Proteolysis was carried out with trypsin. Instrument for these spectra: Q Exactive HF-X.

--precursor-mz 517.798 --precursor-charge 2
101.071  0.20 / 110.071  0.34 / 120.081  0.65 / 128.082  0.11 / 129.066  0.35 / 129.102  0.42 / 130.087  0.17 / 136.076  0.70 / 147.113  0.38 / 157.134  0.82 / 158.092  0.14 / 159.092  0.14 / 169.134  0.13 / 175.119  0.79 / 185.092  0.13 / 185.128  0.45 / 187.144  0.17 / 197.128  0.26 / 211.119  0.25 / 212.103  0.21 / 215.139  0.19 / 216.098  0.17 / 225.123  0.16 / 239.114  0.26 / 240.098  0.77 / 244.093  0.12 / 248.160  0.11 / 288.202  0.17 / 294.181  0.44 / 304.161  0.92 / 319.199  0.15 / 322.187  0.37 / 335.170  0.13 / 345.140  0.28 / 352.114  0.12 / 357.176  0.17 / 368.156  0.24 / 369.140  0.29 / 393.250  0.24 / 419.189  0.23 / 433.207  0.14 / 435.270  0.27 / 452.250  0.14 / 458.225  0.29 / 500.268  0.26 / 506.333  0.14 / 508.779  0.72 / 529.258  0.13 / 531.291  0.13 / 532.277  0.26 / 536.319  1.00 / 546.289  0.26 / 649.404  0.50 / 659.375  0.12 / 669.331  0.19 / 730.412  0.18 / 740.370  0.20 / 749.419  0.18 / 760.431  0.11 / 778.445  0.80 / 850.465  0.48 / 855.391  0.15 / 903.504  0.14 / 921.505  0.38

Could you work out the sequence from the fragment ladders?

The precursor, m/z 517.798 with charge state 2+, has neutral mass 1033.581 Da.

y series, C-terminal residue first, counted from water plus a proton (19.018):
y1 147.113: +128.095 = K
y2 294.181: +147.068 = F
y3 393.250: +99.069 = V
y4 506.333: +113.083 = L/I
y6 749.419: +243.086 = a gap consistent with D + Q, or E + N, or G + W
y7 850.465: +101.046 = T
y8 921.505: +71.040 = A
Last y -> MH+ (whole peptide): 113.08 = L/I

We read the b series from the N-terminus, starting from a proton (1.007):
b2 185.128: +184.121 = a gap consistent with A + L/I
b ion 529.258: +344.130 = unidentified residues

Partial sequence: LAT{243.086}LVFK. Mass does not tell L from I, so L stands for either.

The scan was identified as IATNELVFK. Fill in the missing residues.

243.086 Da is NE, whose residues add up to 243.086.
Peptide mass: 1033.581 Da (calculated).

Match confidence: high
Annotation: Imm-F 120.081 | y1-18 129.102 | y1-17 130.087 | y1 147.113 | a2 157.134 | b2 185.128 | y2 294.181 | internal TNE 345.140 | internal NEL 357.176 | y3 393.250 | y8-18^2 452.250 | internal TNEL 458.225 | y4 506.333 | b5 529.258 | y6 749.419 | y7 850.465 | y8 921.505